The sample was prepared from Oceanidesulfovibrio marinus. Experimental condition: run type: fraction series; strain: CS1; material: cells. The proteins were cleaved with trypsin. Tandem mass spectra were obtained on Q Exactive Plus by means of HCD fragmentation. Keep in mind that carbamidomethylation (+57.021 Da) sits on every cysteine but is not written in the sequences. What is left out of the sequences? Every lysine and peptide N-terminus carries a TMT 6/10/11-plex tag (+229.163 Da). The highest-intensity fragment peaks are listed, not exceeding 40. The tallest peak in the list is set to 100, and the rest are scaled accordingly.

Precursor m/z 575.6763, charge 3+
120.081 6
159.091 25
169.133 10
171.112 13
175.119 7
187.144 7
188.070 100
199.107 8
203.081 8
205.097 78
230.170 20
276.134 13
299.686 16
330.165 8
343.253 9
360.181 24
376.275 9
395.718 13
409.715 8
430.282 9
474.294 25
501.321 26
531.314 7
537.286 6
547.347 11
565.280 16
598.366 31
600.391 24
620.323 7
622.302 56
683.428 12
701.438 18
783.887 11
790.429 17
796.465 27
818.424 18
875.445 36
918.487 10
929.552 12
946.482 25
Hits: {"TVAVTLDPTPAAIAR": "near certain"}
Precursor mass error: +2.1 ppm
Share of listed intensity explained: 26%
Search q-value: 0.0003
Protein: GTP cyclohydrolase 1 type 2 homolog (DQK91_07105, A0A6P1ZIW4)
Neutral mass: 1724.007 Da
Marked peaks: 598.366 = y(6), 796.465 = y(8), 501.321 = b(3), 600.391 = b(4), 230.170 = tag ion, 701.438 = b(5), 299.686 = y(6)²⁺, 683.428 = b(5)-H2O, 929.552 = b(7), 430.282 = b(2), 330.165 = int TLD, 175.119 = y(1)